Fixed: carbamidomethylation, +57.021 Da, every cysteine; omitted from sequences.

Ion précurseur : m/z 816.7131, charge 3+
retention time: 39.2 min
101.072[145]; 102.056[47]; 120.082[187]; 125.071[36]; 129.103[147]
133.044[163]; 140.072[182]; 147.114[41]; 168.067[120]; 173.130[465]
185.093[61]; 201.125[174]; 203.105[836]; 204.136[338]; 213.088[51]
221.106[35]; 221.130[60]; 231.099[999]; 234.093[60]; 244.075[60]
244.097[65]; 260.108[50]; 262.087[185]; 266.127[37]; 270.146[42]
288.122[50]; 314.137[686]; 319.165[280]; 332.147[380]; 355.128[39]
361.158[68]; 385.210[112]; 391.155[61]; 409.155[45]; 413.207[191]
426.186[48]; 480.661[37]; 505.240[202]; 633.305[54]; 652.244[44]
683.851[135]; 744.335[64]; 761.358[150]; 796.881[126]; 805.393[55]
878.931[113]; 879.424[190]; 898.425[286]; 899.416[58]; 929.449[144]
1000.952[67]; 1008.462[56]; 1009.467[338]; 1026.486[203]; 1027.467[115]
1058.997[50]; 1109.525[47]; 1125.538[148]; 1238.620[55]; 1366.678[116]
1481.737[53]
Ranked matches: {"TETVCTFQDGALVQHQQWDGK": "99%"}
Calculated mass: 2447.1176 Da
Precursor error: -0.0 ppm
Share of listed intensity explained: 86%
Cleavages seen: 18 of 20
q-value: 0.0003
Protein match: Fatty acid-binding protein 5 (Fabp5, Q05816)
Position in protein: 83-103
Organism: Mus musculus
Residues whose order the peaks leave open: T1-E2, G10-A11
Ions assigned: 101.072 imm. Q; 102.056 imm. E; 120.082 imm. F; 129.103 y1-H2O; 133.044 imm. C(cam); 147.114 y1; 173.130 internal TV-CO; 201.125 internal TV; 203.105 a2; 204.136 y2; 213.088 b2-H2O; 231.099 b2; 234.093 internal CT-CO; 244.075 internal CT-H2O; 260.108 internal VC; 262.087 internal CT; 266.127 internal QH; 314.137 b3-H2O; 319.165 y3; 332.147 b3; 361.158 internal TVC; 409.155 internal CTF; 413.207 b4-H2O; 505.240 y4; 633.305 y5; 683.851 y12^2; 744.335 y6-NH3; 761.358 y6; 796.881 y14-NH3^2; 805.393 y14^2; 878.931 y15^2; 898.425 y7; 899.416 b16-H2O^2; 929.449 y16^2; 1000.952 y17-NH3^2; 1008.462 y8-H2O; 1009.467 y17^2; 1026.486 y8; 1058.997 y18^2; 1109.525 y19^2; 1125.538 y9; 1238.620 y10; 1366.678 y12; 1481.737 y13

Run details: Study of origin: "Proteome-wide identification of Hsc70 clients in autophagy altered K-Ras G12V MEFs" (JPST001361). Material from Mus musculus was analysed. Sample details: strain: mouse embryonic fibroblasts, K-Ras G12V; material: cells; extract: Hsc70 co-immunoprecipitation. Proteolysis: trypsin. Measurements were performed with Q Exactive as the instrument.